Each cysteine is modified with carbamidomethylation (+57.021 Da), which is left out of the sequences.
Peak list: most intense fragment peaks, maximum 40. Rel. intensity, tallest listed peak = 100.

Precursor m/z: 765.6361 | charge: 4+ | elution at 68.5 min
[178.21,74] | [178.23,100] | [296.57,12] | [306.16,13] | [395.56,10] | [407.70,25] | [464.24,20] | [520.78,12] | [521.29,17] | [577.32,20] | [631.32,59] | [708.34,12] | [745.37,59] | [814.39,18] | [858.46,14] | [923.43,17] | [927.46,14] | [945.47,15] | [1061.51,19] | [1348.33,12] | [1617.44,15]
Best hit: KQDGFTHILLSTK(+114.04)SSENNSLNPEVMR [0.90]
Monoisotopic mass: 3058.5142 Da; Mass error: +0.4 ppm; Protein: Chromodomain Y-like protein (CDYL, Q9Y232); Protein positions: 348-373; Protein's organism: Homo sapiens
Matched peaks:
m/z 306.16: y2
m/z 407.70: b7^2+
m/z 464.24: b8^2+
m/z 520.78: b9^2+
m/z 577.32: b10^2+
m/z 631.32: y5
m/z 745.37: y6
m/z 814.39: b7
m/z 858.46: y7
m/z 927.46: b8
m/z 945.47: y8

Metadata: Organism: Homo sapiens. The sample: strain: HEK293T; material: cells; genotype: mysterin RING finger and RZ finger mutant (H4014N/H4509A) overexpression; extract: K-ε-GG ubiquitin remnant peptide enrichment. The digestion used trypsin. Setup: Orbitrap Fusion Lumos, HCD.